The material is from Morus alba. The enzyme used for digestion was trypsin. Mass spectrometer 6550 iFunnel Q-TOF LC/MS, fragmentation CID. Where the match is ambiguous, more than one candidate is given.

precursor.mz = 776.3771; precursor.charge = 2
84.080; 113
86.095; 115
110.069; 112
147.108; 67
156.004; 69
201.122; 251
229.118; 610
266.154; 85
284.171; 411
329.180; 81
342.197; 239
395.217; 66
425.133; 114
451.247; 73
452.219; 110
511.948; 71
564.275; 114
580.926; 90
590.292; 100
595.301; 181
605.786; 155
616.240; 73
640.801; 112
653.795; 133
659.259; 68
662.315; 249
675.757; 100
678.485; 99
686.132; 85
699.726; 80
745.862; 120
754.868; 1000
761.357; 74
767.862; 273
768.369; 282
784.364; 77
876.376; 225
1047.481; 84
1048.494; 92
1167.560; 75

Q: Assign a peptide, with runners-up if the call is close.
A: DLLYK(+43.01)DYQADHK, 90%

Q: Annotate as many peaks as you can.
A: 84.080 (imm K-NH3) | 86.095 (imm L/I) | 110.069 (imm H) | 201.122 (a(2)) | 229.118 (b(2)) | 284.171 (y(2)) | 342.197 (b(3)) | 452.219 (y(4)-H2O) | 605.786 (y(9)(2+)) | 653.795 (y(10)-NH3(2+)) | 662.315 (y(10)(2+)) | 761.357 (y(6)) | 767.862 (p-NH3(2+)) | 768.369 (p-NH3(2+) 13C) | 876.376 (y(7)) | 1047.481 (y(8)) | 1048.494 (y(8) 13C)

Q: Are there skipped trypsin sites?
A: Zero.

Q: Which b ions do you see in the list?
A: b2 and b3.